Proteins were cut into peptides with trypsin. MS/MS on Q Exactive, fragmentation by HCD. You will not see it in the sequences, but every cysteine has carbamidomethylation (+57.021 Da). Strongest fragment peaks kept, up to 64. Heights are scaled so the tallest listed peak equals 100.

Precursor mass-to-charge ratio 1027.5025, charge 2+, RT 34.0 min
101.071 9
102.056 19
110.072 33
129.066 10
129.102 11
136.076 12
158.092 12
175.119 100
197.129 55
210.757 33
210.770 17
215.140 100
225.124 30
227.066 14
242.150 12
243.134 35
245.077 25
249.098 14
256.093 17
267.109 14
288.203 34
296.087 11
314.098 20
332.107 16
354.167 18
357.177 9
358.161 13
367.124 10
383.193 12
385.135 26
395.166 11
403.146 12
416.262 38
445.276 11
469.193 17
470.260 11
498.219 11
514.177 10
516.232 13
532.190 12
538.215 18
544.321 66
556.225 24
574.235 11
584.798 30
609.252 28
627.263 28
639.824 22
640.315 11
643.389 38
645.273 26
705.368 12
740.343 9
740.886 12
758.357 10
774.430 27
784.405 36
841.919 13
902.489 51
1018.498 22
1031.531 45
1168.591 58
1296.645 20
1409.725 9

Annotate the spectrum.
m/z 175.12: y1+ +R
m/z 288.20: y2+ +L
m/z 416.26: y3+ +Q
m/z 544.32: y4+ +Q
m/z 643.39: y5+ +V
m/z 774.43: y6+ +M
m/z 902.49: y7+ +Q
m/z 1031.53: y8+ +E
m/z 1168.59: y9+ +H
m/z 584.80: y9++
m/z 1296.65: y10+ +Q
m/z 1409.73: y11+ +L
m/z 705.37: y11++
m/z 740.89: y12++ +A
m/z 784.41: y13++ +S
m/z 841.92: y14++ +D
m/z 243.13: b2+ +EI
m/z 574.24: b5+ +EDS
m/z 645.27: b6+ +A
m/z 758.36: b7+ +L
m/z 158.09: y1-NH3+
m/z 639.82: y10-H2O++
m/z 640.32: y10-NH3++
m/z 225.12: b2-H2O+
m/z 354.17: b3-H2O+
m/z 469.19: b4-H2O+
m/z 556.23: b5-H2O+
m/z 627.26: b6-H2O+
m/z 740.34: b7-H2O+
m/z 102.06: a1+
m/z 215.14: a2+
m/z 1018.50: precursor-H2O++
m/z 227.07: internal ED-H2O
m/z 242.15: internal LQ
m/z 245.08: internal ED
m/z 249.10: internal HE-H2O
m/z 267.11: internal HE
m/z 314.10: internal EDS-H2O
m/z 332.11: internal EDS
m/z 358.16: internal IED
m/z 395.17: internal QHE
m/z 403.15: internal EDSA
m/z 101.07: immonium Q
m/z 110.07: immonium H

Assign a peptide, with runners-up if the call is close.
EIEDSALQHEQMVQQLR [99%]

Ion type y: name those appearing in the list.
y1, y2, y3, y4, y5, y6, y7, y8, y9, y10, y11, y12, y13 and y14.

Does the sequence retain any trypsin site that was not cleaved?
None.

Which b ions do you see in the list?
b2, b5, b6 and b7.